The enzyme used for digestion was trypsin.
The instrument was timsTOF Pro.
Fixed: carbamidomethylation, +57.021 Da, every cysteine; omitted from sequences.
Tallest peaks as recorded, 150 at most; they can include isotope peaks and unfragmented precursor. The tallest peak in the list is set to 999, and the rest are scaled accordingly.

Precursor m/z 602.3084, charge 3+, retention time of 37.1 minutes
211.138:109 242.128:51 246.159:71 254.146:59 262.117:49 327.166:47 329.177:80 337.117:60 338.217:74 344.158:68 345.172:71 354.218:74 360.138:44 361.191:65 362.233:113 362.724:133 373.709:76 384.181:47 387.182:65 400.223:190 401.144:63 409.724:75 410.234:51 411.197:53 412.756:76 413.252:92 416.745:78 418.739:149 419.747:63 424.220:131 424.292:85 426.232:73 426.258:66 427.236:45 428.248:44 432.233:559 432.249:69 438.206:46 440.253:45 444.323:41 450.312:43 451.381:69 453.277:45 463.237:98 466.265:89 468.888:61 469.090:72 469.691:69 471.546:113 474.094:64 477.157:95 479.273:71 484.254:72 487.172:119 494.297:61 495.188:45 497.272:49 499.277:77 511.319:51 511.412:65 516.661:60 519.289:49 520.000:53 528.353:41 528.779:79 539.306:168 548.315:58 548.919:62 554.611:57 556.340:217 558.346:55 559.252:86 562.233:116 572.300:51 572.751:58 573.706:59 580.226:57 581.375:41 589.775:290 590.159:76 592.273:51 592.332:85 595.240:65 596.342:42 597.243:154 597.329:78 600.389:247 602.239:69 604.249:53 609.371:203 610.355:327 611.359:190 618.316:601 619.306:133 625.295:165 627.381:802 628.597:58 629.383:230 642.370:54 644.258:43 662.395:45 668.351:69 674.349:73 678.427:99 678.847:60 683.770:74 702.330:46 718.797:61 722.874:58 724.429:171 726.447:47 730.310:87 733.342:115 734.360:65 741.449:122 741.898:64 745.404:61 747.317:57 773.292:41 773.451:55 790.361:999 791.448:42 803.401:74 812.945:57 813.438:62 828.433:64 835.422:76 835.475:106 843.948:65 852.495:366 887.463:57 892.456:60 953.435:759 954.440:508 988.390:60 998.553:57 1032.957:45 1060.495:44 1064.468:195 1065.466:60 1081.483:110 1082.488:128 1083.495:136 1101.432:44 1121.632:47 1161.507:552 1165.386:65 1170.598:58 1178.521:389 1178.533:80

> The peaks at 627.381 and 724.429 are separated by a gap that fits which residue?
It works out to 97.048, which fits proline (P) (residue mass 97.053).

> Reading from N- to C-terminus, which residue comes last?
The residue is arginine (R).

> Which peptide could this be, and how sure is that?
KVTLNAPQYGDWWAR
Estimated probability: 0.99
Lower-ranked matches: none in contention

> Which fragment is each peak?
y2 = 246.159 | b7^2 = 362.724 | internal NAPQ = 411.197 | b4-H2O = 424.292 | internal VTLN = 428.248 | y3 = 432.233 | b9-H2O^2 = 499.277 | a5 = 528.353 | b5 = 556.340 | y9^2 = 589.775 | b6-H2O = 609.371 | b6-NH3 = 610.355 | b6-NH3+i = 611.359 | y4 = 618.316 | y10^2 = 625.295 | b6 = 627.381 | b7 = 724.429 | y5 = 733.342 | y6 = 790.361 | b8-NH3 = 835.475 | b8 = 852.495 | y7 = 953.435 | y7+i = 954.440 | y8-NH3 = 1064.468 | y8-NH3+i = 1065.466 | y8 = 1081.483 | y8+i = 1082.488 | y8+2i = 1083.495 | y9-NH3 = 1161.507 | b11-NH3 = 1170.598 | y9 = 1178.533

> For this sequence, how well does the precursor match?
The calculated m/z equals 602.3092; accordingly, the error equals -1.3 ppm.

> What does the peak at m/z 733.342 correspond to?
The peak at m/z 733.342 is assigned to y5, which represents the last 5 residues (DWWAR), charge 1+.